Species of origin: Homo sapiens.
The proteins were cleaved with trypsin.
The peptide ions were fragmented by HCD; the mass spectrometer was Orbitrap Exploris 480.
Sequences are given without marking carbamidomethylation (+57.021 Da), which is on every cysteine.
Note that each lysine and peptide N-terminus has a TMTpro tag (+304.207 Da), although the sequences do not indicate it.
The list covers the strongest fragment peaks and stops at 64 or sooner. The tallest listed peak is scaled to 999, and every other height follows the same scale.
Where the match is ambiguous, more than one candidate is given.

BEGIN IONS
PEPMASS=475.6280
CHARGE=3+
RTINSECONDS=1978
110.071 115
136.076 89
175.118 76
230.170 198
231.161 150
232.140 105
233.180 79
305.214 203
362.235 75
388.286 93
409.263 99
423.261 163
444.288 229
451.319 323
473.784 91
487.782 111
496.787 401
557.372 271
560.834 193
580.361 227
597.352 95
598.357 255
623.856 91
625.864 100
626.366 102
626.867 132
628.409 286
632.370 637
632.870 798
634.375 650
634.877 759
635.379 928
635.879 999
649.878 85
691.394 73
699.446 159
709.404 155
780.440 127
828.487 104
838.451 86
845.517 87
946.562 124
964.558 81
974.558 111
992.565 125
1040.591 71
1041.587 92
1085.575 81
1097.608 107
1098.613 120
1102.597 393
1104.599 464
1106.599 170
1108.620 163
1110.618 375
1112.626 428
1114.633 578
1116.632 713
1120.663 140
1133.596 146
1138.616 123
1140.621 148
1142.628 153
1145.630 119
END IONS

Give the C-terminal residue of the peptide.
K = lysine.

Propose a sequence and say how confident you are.
#1 RIAAEEK - near certain

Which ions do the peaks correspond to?
231.161 b1 2+; 305.214 whole tag; 423.261 b5 2+; 451.319 y1; 473.784 y6-H2O 2+; 487.782 b6 2+; 557.372 b2-NH3; 580.361 y2; 628.409 b3-NH3; 691.394 y3-H2O; 699.446 b4-NH3; 709.404 y3; 780.440 y4; 828.487 b5-NH3; 845.517 b5; 946.562 a6; 964.558 y6; 974.558 b6

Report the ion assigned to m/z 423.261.
At m/z 423.261: b5 2+, corresponding to the first 5 residues (RIAAE), charge 2+.

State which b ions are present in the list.
b1, b5 and b6.

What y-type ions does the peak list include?
y1, y2, y3, y4 and y6.